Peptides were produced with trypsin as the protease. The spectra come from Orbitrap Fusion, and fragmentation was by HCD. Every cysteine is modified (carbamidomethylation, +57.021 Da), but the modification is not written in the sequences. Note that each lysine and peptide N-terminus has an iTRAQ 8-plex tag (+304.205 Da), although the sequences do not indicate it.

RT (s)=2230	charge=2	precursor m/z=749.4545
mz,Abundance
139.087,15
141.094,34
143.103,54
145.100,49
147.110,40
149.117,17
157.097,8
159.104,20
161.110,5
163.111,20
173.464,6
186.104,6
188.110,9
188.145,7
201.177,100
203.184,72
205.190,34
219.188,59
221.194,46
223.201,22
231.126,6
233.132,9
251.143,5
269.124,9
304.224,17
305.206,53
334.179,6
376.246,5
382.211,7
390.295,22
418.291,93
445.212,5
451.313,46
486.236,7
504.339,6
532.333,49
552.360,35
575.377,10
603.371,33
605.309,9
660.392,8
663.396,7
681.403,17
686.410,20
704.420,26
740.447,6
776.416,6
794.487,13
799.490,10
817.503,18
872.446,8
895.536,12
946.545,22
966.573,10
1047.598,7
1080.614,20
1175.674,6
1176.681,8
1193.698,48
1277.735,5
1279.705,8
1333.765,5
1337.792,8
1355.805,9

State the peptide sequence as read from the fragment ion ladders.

The precursor, m/z 749.4545 with charge state 2+, has neutral mass 1496.894 Da.

y series (read from the C-terminus; start 19.018, water plus a proton):
y1 451.313: +432.295 = K(+304.21)
y2 552.360: +101.047 = T
y3 681.403: +129.043 = E
y4 794.487: +113.084 = L/I
y5 895.536: +101.049 = T
y6 966.573: +71.037 = A
y7 1080.614: +114.041 = N
Remaining mass between the last y ion and MH+: 417.29 = L/I with the terminal +304.21

Reading the b ions from the N-terminus, with a proton (1.007) as the start:
b1 418.291: +417.284 = L/I with the terminal +304.21
b2 532.333: +114.042 = N
b3 603.371: +71.038 = A
b4 704.420: +101.049 = T
b5 817.503: +113.083 = L/I
b6 946.545: +129.042 = E
b7 1047.598: +101.053 = T
From the last b ion up to MH+ less water: 432.29 = K(+304.21)

Result: INATLETK, 1496.902 Da (calculated). The steps do not tell L from I, so the letters chosen there are not shown by the ladders.

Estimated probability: 99%
Matched peaks: 390.295 (a1), 418.291 (b1), 451.313 (y1), 504.339 (a2), 532.333 (b2), 552.360 (y2), 575.377 (a3), 603.371 (b3), 663.396 (y3-H2O), 681.403 (y3), 686.410 (b4-H2O), 704.420 (b4), 740.447 (precursor-H2O^2), 794.487 (y4), 799.490 (b5-H2O), 817.503 (b5), 895.536 (y5), 946.545 (b6), 966.573 (y6), 1047.598 (b7), 1080.614 (y7)